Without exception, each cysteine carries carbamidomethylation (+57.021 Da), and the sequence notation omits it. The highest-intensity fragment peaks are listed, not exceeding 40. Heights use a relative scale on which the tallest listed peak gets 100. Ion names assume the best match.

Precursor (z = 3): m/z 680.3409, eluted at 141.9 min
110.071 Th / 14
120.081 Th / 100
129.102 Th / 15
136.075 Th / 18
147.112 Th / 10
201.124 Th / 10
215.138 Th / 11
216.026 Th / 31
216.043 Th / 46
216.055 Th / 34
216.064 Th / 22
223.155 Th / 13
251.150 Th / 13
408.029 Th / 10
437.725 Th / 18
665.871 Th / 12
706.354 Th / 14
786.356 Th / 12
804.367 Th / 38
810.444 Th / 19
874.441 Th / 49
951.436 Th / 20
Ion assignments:
m/z 147.11: y1 +K
m/z 706.35: y6
m/z 874.44: y8 +PA
m/z 437.73: y8²⁺
m/z 251.15: b2 +HI
m/z 804.37: b7
m/z 951.44: b8 +F
m/z 129.10: y1-H2O
m/z 810.44: y8-CH4SO
m/z 786.36: b7-H2O
m/z 223.16: a2
m/z 215.14: LT internal
m/z 110.07: immonium H
m/z 120.08: immonium F
Sequence: HIDGFFSFLTPAGINM[Oxidation]QK
Certainty: probable
Modified residues: oxidation on M16; Molecular formula: C94H139N23O26S; Calculated monoisotopic mass: 2037.9982 Da; Share of listed intensity explained: 65%; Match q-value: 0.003; Source protein: Transaldolase (tal, B9LA49); Protein positions: 274-291

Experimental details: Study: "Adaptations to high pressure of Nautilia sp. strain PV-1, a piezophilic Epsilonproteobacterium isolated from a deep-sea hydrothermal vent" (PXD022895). Species: Nautilia sp. PV-1. Sample details: strain: PV-1; material: cells; genome: NZ_CP026530. Proteins were subjected to digestion with trypsin. Acquired on Q Exactive HF.